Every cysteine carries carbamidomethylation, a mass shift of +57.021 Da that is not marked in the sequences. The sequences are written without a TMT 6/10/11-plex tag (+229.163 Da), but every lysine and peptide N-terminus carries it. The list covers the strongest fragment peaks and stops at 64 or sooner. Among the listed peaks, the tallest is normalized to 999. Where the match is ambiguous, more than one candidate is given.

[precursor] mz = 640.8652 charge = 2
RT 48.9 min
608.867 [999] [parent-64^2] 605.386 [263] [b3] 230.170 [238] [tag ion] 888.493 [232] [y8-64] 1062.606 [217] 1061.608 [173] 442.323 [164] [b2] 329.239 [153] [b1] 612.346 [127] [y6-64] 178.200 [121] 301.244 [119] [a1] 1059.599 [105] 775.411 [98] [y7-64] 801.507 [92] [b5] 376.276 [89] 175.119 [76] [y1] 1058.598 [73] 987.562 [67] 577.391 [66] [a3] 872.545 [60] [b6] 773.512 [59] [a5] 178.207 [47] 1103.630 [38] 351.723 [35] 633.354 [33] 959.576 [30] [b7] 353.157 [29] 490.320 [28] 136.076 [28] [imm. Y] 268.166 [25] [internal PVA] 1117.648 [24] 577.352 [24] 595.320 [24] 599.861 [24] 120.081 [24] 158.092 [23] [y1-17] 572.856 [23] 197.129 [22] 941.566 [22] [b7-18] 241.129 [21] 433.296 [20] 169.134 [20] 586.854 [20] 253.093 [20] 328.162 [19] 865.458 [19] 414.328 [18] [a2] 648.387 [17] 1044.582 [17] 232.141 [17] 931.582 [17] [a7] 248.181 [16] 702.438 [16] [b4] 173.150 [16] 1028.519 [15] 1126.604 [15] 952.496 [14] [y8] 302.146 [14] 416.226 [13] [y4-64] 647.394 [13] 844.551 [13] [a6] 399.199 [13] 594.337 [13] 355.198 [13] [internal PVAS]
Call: VLYPVASM(ox)R
How sure: 0.99
Next best: none in contention
Elemental formula: C55[13C]4H98N13[15N]O15S; Precursor error: -0.2 ppm; Intensity explained: 66%; Stretches of unproven order: none

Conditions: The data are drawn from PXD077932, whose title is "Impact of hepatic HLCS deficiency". Organism(s): Mus musculus. Sample details: run type: fraction series; material: liver; genotype: Hlcs floxed; time: 24 h fasted; tmt mix: eGFP-injected control and iCre-injected Hlcs liver knockout; fraction: 8. Protease for the digest: trypsin. The measurements used Orbitrap Fusion Lumos as the mass spectrometer and HCD for fragmentation.